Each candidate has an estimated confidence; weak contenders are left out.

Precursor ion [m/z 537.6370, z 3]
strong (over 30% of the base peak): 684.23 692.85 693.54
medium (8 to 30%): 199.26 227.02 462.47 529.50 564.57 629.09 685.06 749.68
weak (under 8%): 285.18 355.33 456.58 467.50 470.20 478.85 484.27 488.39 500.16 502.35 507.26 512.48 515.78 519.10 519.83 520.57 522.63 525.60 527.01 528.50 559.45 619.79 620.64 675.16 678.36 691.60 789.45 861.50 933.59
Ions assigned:
y11 2+: 564.57
y12 2+: 629.09
y13 2+: 692.85
y13 3+: 462.47
y14 3+: 500.16
b2: 227.02
b3: 355.33
b4: 484.27
b11 2+: 559.45
y10-H2O 2+: 527.01
a2: 199.26
y13-H2O 2+ or y13-NH3 2+: 684.23
y14 2+ or y7: 749.68
Ranked matches:
#1 IIQEGHPSALAEAIR[+6.0201] 0.99
PTMs: a heavy SILAC label on R15
Chemical formula: C64[13C]6H117N21O22
Calculated mass: 1609.8883 Da
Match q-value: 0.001
Organism: Saccharomyces cerevisiae
Observed mass: 1609.889 Da
Order taken from the database: G5-A11, E12-R15

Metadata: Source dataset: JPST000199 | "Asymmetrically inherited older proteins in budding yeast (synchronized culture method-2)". Derived from Saccharomyces cerevisiae. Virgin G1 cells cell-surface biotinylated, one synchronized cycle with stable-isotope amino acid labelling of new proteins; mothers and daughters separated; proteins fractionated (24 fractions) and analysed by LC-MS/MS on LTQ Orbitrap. For digestion, trypsin was used. The instrument was LTQ Orbitrap. MS2 resolution: low (0.5 m/z tolerance).